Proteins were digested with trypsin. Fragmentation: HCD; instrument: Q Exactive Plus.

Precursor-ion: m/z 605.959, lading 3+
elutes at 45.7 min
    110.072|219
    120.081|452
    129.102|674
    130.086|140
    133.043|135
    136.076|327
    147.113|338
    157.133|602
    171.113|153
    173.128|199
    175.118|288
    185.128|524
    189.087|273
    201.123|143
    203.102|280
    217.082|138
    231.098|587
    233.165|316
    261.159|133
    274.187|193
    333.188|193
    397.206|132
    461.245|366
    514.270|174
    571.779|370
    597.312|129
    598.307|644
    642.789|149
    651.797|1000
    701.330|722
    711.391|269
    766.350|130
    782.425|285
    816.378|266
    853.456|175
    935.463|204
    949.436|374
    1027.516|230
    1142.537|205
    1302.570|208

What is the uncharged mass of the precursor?
Computed: 1814.855 Da. Method: (m/z − 1.00728) × 3.

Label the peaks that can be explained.
651.797 (y12(2+)), 701.330 (y13(2+)), 598.307 (y5), 157.133 (a2), 231.098 (int. TE), 185.128 (b2), 571.779 (y11(2+)), 461.245 (y4), 175.118 (y1), 782.425 (y7), 203.102 (int. TE-CO), 711.391 (y6), 816.378 (y15(2+)), 1027.516 (y10), 110.072 (H immonium), 1302.570 (y12), 1142.537 (y11), 333.188 (y3), 853.456 (y8), 514.270 (y10(2+)), 642.789 (y12-H2O(2+)), 133.043 (C(cam) immonium), 397.206 (b4-H2O)

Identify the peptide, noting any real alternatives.
LATEVC(cam)DSSAALHQASR
Estimated confidence: secure, 99%

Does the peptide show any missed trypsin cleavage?
Missed sites: 0.